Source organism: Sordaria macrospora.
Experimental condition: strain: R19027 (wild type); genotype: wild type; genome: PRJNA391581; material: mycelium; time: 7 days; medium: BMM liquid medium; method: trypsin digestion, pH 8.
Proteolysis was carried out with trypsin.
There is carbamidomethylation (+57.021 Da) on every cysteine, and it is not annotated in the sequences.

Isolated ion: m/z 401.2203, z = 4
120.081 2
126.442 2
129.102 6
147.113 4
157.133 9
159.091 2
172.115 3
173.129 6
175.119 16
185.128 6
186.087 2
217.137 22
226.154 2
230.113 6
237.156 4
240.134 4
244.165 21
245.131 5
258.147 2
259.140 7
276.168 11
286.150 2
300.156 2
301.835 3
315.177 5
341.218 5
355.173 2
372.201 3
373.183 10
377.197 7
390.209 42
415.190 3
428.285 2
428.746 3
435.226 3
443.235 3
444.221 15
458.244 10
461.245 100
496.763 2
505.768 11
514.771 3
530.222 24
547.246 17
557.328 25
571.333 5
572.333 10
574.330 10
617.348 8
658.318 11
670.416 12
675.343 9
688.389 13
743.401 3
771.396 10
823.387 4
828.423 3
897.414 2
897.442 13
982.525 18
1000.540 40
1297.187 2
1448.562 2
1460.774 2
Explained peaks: 175.119 -> y1, 276.168 -> y2, 390.209 -> y3, 461.245 -> y4, 574.330 -> y5, 286.150 -> b2, 415.190 -> b3, 530.222 -> b4, 658.318 -> b5, 771.396 -> b6, 828.423 -> b7, 514.771 -> b9++, 259.140 -> y2-NH3, 372.201 -> y3-H2O, 373.183 -> y3-NH3, 443.235 -> y4-H2O, 444.221 -> y4-NH3, 377.197 -> b6-H2O++, 897.442 -> b8-H2O, 505.768 -> b9-H2O++, 743.401 -> a6, 157.133 -> internal LA-CO, 185.128 -> internal LA, 186.087 -> internal AN, 240.134 -> internal LGS-H2O, 258.147 -> internal LGS
Best hit: REEDKLGSLLANTR (confident)
Explained intensity: 53%; Bond coverage: 11 of 13; Species: Sordaria macrospora; Measured neutral mass: 1600.852 Da